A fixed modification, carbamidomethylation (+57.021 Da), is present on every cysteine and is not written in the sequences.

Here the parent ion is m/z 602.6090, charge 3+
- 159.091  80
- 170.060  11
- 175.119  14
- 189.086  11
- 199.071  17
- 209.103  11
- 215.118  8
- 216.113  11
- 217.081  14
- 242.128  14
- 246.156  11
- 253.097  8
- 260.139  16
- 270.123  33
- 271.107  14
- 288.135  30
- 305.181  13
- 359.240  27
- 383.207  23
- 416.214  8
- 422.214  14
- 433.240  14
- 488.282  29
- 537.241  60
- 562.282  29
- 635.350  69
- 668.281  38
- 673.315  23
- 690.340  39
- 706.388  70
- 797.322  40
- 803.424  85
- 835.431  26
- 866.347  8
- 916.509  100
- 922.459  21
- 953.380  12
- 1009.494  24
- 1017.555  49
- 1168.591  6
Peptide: HANVDMESSEAFELAR
Confidence in the match: almost certain, 99%
Mods: none
Elemental formula: C75H116N22O28S
Calculated mass: 1804.8050 Da
Mass error: +0.1 ppm
Intensity explained: 46%
Bond coverage: 13 of 15
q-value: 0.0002
Species: Caenorhabditis elegans
Ion assignments: {"y(1)+": 175.12, "y(2)+": 246.16, "y(3)+": 359.24, "y(4)+": 488.28, "y(5)+": 635.35, "y(6)+": 706.39, "y(7)+": 835.43, "y(8)+": 922.46, "y(9)+": 1009.49, "b(2)+": 209.10, "b(4)+": 422.21, "b(5)+": 537.24, "b(6)+": 668.28, "b(7)+": 797.32, "b(8)-H2O+": 866.35, "b(9)-H2O+": 953.38, "internal ES-CO": 189.09, "internal ES-H2O": 199.07, "internal ES": 217.08}

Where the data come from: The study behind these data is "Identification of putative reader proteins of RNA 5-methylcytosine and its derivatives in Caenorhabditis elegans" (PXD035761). In terms of species, the sample is from Caenorhabditis elegans. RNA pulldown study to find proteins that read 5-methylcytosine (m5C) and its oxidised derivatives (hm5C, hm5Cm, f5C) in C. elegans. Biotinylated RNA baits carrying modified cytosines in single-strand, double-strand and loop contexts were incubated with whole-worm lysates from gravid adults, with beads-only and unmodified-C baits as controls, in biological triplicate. Conditions of this sample: material: whole worm lysate, RNA bait pulldown; time: gravid adult; medium: NGM plates with E. coli HB101. Peptides were produced with trypsin as the protease. The experiment used Q Exactive as its mass spectrometer. Fragment peaks have been charge-reduced to 1+ wherever their charge could be determined.